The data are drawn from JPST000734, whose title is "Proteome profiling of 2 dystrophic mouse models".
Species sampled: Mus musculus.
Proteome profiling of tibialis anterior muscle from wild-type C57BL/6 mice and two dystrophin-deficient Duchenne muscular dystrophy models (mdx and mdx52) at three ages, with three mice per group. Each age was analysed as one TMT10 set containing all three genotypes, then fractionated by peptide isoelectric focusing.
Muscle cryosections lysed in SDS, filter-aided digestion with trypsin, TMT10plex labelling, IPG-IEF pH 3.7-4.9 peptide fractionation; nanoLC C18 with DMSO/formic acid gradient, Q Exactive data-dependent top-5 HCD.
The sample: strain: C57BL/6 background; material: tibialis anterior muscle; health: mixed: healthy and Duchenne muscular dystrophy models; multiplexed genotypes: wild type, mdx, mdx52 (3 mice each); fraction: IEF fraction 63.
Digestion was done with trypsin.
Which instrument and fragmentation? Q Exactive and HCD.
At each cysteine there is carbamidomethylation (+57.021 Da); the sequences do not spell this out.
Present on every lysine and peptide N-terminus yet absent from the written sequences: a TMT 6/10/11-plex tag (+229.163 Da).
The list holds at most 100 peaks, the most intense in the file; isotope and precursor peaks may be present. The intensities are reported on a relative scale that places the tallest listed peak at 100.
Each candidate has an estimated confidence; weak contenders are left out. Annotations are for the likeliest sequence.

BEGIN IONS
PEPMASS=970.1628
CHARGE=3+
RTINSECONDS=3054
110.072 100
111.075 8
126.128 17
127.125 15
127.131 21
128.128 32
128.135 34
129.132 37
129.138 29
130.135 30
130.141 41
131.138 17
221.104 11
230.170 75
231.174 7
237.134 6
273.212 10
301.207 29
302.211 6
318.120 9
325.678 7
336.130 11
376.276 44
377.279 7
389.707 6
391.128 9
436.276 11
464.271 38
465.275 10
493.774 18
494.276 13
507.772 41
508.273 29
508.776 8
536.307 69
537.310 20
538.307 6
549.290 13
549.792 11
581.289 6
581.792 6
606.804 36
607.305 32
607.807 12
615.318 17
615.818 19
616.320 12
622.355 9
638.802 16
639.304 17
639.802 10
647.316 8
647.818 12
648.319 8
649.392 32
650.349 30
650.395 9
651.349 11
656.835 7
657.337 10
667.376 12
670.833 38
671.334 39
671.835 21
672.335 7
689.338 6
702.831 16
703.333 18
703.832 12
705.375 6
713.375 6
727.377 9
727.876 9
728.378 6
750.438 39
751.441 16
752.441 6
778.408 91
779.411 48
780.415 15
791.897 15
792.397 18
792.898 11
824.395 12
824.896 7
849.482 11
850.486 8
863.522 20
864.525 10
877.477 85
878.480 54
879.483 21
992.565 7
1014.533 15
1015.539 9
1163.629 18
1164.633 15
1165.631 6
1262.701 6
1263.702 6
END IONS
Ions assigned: imm. H (110.072) | imm. H iso1 (111.075) | reporter (126.128) | reporter (127.125) | reporter (127.131) | reporter (128.128) | reporter (128.135) | reporter (129.132) | reporter (129.138) | reporter (130.135) | reporter (130.141) | reporter (131.138) | whole tag (230.170) | whole tag iso1 (231.174) | internal-VH (237.134) | a1 (273.212) | b1 (301.207) | b1 iso1 (302.211) | y1 (376.276) | y1 iso1 (377.279) | internal-M[Oxidation]DQ (391.128) | a2 (436.276) | b2 (464.271) | b2 iso1 (465.275) | b6^2 (507.772) | b6^2 iso1 (508.273) | b6^2 iso2 (508.776) | y2 (536.307) | y2 iso1 (537.310) | b7^2 (581.289) | b7^2 iso1 (581.792) | a3 (622.355) | b8^2 (638.802) | b8^2 iso1 (639.304) | b8^2 iso2 (639.802) | y3 (649.392) | b3 (650.349) | y3 iso1 (650.395) | b3 iso1 (651.349) | b9^2 (702.831) | b9^2 iso1 (703.333) | b9^2 iso2 (703.832) | y4 (750.438) | y4 iso1 (751.441) | y4 iso2 (752.441) | b4 (778.408) | b4 iso1 (779.411) | b4 iso2 (780.415) | a5 (849.482) | a5 iso1 (850.486) | y5 (863.522) | y5 iso1 (864.525) | b5 (877.477) | b5 iso1 (878.480) | b5 iso2 (879.483) | y6 (992.565) | b6 (1014.533) | b6 iso1 (1015.539) | y8 (1163.629) | y8 iso1 (1164.633) | y8 iso2 (1165.631) | y9 (1262.701) | y9 iso1 (1263.702)
Candidate: AYWQVHM[Oxidation]DQLEVGNELTLCK
Confidence in the match: very high
Other contenders: n/a
Modified residues: oxidation on M7
Matched intensity: 75%
Bond coverage: 17 of 19
Neutral mass: 2907.467 Da